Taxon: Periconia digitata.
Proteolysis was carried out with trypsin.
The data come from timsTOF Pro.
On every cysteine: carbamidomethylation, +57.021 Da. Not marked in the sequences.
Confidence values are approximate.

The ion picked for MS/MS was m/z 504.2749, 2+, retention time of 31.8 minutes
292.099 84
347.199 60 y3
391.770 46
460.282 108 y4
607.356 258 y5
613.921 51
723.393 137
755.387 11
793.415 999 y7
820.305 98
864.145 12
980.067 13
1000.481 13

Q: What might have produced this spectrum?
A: TLADFLATR 0.99

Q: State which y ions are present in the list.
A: y3, y4, y5 and y7.